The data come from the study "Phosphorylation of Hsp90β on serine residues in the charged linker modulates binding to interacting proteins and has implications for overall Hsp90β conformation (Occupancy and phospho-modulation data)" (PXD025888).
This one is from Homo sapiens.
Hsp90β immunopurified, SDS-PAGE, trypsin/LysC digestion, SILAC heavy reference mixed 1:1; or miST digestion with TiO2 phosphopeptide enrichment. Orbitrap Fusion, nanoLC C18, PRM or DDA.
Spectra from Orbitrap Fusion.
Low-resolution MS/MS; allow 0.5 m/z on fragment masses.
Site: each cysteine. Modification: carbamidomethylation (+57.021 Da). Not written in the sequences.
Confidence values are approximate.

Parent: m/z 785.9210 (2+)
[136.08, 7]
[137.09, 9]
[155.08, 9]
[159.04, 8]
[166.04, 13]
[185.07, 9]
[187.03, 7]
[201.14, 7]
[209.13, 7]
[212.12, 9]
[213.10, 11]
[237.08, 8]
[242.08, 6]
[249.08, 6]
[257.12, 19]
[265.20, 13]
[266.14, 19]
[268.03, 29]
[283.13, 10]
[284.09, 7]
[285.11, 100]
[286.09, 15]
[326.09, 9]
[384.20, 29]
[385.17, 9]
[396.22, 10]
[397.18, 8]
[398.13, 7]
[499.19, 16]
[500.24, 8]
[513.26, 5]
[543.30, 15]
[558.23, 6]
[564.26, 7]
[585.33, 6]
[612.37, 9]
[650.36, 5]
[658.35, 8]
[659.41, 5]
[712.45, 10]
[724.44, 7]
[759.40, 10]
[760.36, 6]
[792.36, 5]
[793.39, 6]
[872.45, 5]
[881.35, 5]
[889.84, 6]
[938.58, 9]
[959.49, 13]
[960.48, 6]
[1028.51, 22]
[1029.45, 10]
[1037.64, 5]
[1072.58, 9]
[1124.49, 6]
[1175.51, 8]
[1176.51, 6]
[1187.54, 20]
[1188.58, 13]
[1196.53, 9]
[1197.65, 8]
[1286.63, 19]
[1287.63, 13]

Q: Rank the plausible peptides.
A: FHVDISLTDFIQK[+8.0142]
How sure: firm, 99%

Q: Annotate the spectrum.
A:
155.08,y(1)
283.13,y(2)
396.22,y(3)
543.30,y(4)
658.35,y(5)
759.40,y(6)
872.45,y(7)
959.49,y(8)
1072.58,y(9)
1187.54,y(10)
1286.63,y(11)
712.45,y(12)++
285.11,b(2)
384.20,b(3)
499.19,b(4)
612.37,b(5)
1028.51,b(9)
1175.51,b(10)
137.09,y(1)-H2O
265.20,y(2)-H2O
266.14,y(2)-NH3
585.33,y(10)-H2O++
268.03,b(2)-NH3
257.12,a(2)
385.17,b(3) iso1
760.36,y(6) iso1
960.48,y(8) iso1
1029.45,b(9) iso1
1176.51,b(10) iso1
1188.58,y(10) iso1
1287.63,y(11) iso1

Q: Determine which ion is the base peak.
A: For m/z 285.11, the assignment is b(2): the first 2 residues (FH), charge 1+.